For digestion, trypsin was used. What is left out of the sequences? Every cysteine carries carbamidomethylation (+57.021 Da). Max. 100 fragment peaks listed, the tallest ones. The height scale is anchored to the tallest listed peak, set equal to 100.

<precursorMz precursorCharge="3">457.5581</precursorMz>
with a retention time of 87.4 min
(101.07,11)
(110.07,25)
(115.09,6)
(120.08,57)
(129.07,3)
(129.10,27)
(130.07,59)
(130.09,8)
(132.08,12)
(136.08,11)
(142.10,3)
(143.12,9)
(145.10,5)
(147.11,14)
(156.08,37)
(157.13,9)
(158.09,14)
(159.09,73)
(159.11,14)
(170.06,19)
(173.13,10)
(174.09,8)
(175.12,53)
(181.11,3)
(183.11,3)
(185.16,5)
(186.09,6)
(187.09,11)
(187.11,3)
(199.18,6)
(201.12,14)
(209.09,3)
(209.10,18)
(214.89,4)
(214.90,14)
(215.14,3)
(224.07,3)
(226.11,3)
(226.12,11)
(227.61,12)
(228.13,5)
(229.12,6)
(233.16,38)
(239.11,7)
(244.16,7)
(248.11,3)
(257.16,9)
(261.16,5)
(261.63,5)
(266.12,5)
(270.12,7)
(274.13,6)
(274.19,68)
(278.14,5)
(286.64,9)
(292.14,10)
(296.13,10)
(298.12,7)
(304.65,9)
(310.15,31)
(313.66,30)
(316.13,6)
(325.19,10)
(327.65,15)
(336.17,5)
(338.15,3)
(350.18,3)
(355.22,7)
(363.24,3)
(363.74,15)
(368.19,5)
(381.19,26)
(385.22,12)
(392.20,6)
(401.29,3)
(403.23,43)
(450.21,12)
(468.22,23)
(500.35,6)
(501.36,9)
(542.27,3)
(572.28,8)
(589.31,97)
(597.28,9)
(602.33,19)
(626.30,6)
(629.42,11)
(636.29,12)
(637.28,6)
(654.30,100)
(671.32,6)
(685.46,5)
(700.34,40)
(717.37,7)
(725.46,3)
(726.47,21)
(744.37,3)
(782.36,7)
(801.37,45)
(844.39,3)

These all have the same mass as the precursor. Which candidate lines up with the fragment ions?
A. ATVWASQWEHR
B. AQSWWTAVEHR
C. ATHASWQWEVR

(C)
Matched b and y ions stand at 2 for A, 1 for B and 11 for C.

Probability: 0.99
Fragment assignments: 175.12: y1 | 274.19: y2 | 403.23: y3 | 589.31: y4 | 717.37: y5 | 310.15: b3 | 381.19: b4 | 468.22: b5 | 654.30: b6 | 327.65: b6(2+) | 782.36: b7 | 158.09: y1-NH3 | 257.16: y2-NH3 | 385.22: y3-H2O | 572.28: y4-NH3 | 286.64: y4-NH3(2+) | 700.34: y5-NH3 | 350.18: y5-H2O(2+) | 292.14: b3-H2O | 450.21: b5-H2O | 636.29: b6-H2O | 145.10: a2 | 626.30: a6 | 181.11: internal HA-CO | 201.12: internal EV-CO | 209.10: internal HA | 229.12: internal EV | 239.11: internal TH | 296.13: internal HAS | 298.12: internal WE-H2O | 316.13: internal WE | 101.07: Imm-Q | 110.07: Imm-H | 159.09: Imm-W